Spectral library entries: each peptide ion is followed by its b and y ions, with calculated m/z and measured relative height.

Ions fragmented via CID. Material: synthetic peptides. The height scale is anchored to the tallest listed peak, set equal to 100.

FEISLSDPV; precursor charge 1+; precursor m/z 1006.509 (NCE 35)
792.377 → 100 = b7
590.318 → 13 = b5
889.430 → 12 = b8
677.350 → 9 = b6
617.314 → 7 = y6
477.234 → 6 = b4
390.202 → 5 = b3
730.398 → 5 = y7
530.282 → 3 = y5
330.166 → 2 = y3
859.441 → 1 = y8

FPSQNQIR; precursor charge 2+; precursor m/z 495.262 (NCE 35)
421.728 → 100 = y7^2+
745.395 → 43 = y6
530.305 → 17 = y4
245.128 → 10 = b2
373.201 → 10 = y6^2+
658.363 → 7 = y5
842.448 → 6 = y7
175.119 → 5 = y1
288.203 → 5 = y2
416.262 → 5 = y3
815.405 → 3 = b7
332.160 → 2 = b3
460.219 → 2 = b4
702.321 → 2 = b6

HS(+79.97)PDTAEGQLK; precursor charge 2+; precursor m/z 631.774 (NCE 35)
958.484 → 100 = y9
574.320 → 51 = y5
305.065 → 42 = b2
746.404 → 36 = y7
517.144 → 29 = b4
445.277 → 25 = y4
818.272 → 19 = b7
645.357 → 14 = y6
1116.436 → 10 = b10
1003.352 → 9 = b9
1125.482 → 8 = y10
558.721 → 6 = b10^2+
618.192 → 5 = b5
875.293 → 5 = b8
260.197 → 4 = y2
502.179 → 4 = b9^2+
563.245 → 4 = y10^2+
861.431 → 4 = y8
438.150 → 3 = b8^2+
689.229 → 3 = b6
409.639 → 2 = b7^2+
431.219 → 2 = y8^2+
287.663 → 1 = y5^2+
373.706 → 1 = y7^2+
388.255 → 1 = y3
402.117 → 1 = b3
479.746 → 1 = y9^2+